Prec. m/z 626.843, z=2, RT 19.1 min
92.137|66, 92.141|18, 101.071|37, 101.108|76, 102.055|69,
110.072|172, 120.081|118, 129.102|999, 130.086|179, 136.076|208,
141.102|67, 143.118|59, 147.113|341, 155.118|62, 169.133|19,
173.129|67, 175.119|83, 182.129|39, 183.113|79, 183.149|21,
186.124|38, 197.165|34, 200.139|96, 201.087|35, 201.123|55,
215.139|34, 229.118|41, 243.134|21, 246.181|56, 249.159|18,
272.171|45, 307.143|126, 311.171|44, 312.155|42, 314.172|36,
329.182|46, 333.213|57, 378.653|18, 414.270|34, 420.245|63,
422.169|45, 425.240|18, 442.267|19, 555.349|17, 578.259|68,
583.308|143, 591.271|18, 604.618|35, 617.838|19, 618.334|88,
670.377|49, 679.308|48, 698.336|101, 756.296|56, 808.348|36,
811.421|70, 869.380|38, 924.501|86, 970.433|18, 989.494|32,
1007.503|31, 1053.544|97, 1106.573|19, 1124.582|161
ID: KAELIDYSSVK
Conf.: 99%
Modified residues: none
Elemental formula: C56H93N13O19
Calculated monoisotopic mass: 1251.6711 Da
Matched intensity: 72%
Bonds covered: 10 of 10
Source protein: Proline--tRNA ligase (proS, C7G8E6)
Protein's organism: Roseburia intestinalis
Measured neutral mass: 1251.671 Da
Fragment ions: a1 = 101.108, imm(E) = 102.055, y1-H2O = 129.102, y1-NH3 = 130.086, imm(Y) = 136.076, y1 = 147.113, b2-H2O = 182.129, b2-NH3 = 183.113, b2 = 200.139, int AE = 201.087, int ID-CO = 201.123, int EL-CO = 215.139, int ID = 229.118, int EL = 243.134, y2 = 246.181, b3-H2O = 311.171, b3-NH3 = 312.155, int AEL = 314.172, b3 = 329.182, y3 = 333.213, a4 = 414.270, y4 = 420.245, b4-NH3 = 425.240, b4 = 442.267, b5 = 555.349, y5 = 583.308, prec-H2O++ = 617.838, prec-NH3++ = 618.334, b6 = 670.377, y6 = 698.336, y7 = 811.421, y8 = 924.501, b9-H2O = 989.494, b9 = 1007.503, y9 = 1053.544, b10 = 1106.573, y10 = 1124.582

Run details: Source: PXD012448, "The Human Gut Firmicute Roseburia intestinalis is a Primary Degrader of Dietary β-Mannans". The sample material stems from Roseburia intestinalis L1-82. Sample conditions: strain: L1-82; genome: PRJNA30005; medium: YCFA with 0.5% glucose; time: mid-exponential phase. The protein sample was treated with trypsin for digestion. Instrument and fragmentation method: Q Exactive, HCD.